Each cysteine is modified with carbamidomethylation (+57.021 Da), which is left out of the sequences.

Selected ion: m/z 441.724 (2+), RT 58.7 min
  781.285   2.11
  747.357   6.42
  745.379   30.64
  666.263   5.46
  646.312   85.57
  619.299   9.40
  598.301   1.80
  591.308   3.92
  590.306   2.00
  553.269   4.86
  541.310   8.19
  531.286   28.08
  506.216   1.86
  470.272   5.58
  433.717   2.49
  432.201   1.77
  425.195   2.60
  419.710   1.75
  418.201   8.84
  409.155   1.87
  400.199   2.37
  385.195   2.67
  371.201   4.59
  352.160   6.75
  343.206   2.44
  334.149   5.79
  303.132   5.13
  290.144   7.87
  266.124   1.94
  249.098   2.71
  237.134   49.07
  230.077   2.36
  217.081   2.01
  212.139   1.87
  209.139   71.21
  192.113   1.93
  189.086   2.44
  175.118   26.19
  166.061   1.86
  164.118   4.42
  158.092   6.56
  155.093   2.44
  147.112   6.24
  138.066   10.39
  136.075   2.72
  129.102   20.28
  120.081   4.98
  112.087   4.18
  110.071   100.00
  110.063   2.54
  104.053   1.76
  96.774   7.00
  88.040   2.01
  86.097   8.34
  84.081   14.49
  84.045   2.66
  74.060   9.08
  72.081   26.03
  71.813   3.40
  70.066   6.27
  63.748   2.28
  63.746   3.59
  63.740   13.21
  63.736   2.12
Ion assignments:
| m/z | ion |
|---|---|
| 72.08 | imm V |
| 84.05 | imm E-18 |
| 86.10 | imm L/I |
| 88.04 | imm D |
| 110.07 | imm H |
| 112.09 | imm R-17 |
| 158.09 | y1-17 |
| 175.12 | y1 |
| 209.14 | a2 |
| 237.13 | b2 |
| 290.14 | b6^2 |
| 334.15 | b3-18 |
| 352.16 | b3 |
| 418.20 | y4 |
| 531.29 | y5 |
| 646.31 | y6 |
| 745.38 | y7 |
Proposed peptide: HVDLGGER
Reliability: 99%
Modified residues: none; Theoretical neutral mass: 881.4355 Da; Intensity explained: 69%; Residues the ladder does not order: none

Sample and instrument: Enzymatic digestion was performed using trypsin. The instrument was Q Exactive, and the fragmentation method was HCD.